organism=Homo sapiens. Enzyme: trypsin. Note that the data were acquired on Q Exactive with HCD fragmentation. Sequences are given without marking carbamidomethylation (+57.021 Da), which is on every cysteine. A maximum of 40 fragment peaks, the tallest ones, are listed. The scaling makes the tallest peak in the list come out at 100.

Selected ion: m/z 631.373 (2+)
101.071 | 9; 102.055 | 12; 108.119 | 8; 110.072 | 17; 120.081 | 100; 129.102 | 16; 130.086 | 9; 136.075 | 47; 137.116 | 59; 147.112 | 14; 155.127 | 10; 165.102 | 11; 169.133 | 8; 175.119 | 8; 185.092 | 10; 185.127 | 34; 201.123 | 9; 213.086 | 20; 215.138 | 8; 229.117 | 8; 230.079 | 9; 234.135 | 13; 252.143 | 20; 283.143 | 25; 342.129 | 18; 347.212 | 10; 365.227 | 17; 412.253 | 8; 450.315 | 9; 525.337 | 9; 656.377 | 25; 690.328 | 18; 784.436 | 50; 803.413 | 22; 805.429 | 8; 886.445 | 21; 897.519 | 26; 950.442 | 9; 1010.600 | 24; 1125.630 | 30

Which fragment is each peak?
101.071 [Imm-Q], 185.127 [y1], 234.135 [b2-18], 252.143 [b2], 365.227 [b3], 412.253 [y3], 525.337 [y4], 656.377 [y5], 784.436 [y6], 897.519 [y7], 1010.600 [y8], 1125.630 [y9]

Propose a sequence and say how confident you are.
K[Label:13C(6)15N(2)]DLIQMLVQR[Label:13C(6)15N(4)], probability 99%

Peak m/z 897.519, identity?
mz=897.519; ion=y7; description=the last 7 residues (IQMLVQR), charge 1+

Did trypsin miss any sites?
None were missed.